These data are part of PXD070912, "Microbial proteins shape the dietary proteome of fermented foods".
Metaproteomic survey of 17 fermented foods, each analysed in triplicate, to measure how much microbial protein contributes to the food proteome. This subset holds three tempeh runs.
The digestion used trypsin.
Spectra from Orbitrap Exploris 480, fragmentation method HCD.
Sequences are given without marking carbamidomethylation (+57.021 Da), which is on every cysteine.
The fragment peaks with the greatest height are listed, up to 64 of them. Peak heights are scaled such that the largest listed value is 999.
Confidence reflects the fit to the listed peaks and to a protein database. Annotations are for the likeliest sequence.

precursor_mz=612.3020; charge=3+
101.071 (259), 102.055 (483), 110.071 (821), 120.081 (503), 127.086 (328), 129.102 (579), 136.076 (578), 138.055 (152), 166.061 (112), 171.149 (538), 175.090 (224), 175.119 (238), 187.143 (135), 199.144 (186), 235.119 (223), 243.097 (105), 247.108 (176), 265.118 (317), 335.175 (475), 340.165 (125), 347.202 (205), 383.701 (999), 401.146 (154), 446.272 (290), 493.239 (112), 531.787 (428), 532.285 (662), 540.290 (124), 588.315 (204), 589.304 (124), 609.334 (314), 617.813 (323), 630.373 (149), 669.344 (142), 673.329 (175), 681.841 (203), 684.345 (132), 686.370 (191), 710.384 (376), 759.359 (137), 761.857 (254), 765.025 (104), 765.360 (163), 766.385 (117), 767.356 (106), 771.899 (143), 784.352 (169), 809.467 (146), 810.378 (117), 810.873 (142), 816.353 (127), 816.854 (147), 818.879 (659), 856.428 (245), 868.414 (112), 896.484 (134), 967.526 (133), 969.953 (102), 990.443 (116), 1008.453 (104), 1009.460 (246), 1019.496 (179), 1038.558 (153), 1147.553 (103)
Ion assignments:
* 175.119 = y1
* 347.202 = y3
* 446.272 = y4
* 609.334 = y5
* 710.384 = y6
* 809.467 = y7
* 896.484 = y8
* 967.526 = y9
* 1038.558 = y10
* 588.315 = y11(2+)
* 686.370 = y13(2+)
* 771.899 = y15(2+)
* 1008.453 = b10-18
* 102.055 = a1
* 265.118 = a2
* 110.071 = Imm-H
* 136.076 = Imm-Y
Proposed peptides:
* EYGNPVHAASVTYVATR (probable)
Mods: none
Calculated monoisotopic mass: 1833.9010 Da
Error: -9.1 ppm
Backbone bonds with an ion: 12 of 16
Precursor neutral mass: 1833.884 Da
Cleavage: one end was not made by the enzyme